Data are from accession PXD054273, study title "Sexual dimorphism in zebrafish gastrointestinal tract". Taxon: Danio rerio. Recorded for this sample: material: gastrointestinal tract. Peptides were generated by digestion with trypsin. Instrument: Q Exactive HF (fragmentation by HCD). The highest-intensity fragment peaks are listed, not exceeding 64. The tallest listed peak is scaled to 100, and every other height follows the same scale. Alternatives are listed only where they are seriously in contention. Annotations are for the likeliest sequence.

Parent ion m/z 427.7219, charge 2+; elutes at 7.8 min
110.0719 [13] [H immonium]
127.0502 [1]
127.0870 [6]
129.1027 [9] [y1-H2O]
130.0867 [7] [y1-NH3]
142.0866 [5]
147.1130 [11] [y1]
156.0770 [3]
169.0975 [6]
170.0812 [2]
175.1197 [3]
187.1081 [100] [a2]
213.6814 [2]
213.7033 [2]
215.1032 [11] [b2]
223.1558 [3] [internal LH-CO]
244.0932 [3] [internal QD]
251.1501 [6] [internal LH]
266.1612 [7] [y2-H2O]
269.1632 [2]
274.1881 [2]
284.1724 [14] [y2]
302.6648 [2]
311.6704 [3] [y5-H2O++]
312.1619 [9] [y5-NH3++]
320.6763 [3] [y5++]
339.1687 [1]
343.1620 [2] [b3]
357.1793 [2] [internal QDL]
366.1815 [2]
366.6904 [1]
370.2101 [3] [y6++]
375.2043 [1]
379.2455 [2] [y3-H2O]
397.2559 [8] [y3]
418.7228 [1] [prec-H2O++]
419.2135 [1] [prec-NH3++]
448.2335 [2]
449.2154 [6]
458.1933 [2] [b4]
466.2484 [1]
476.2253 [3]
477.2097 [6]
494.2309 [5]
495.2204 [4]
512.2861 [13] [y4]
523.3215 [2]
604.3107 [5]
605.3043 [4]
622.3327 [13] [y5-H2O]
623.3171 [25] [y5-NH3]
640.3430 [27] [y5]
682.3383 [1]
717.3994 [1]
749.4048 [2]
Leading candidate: DVQDLHK
Estimated confidence: 0.99
Other contenders: none
Mods: none
Chemical formula: C36H59N11O13
Precursor mass error: -0.2 ppm
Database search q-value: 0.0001
Protein: poly(ADP-ribose) glycohydrolase (parga, E7F2B6)
Residues: 704-710
Organism: Danio rerio
Precursor neutral mass: 853.429 Da
Residues the ladder does not order: none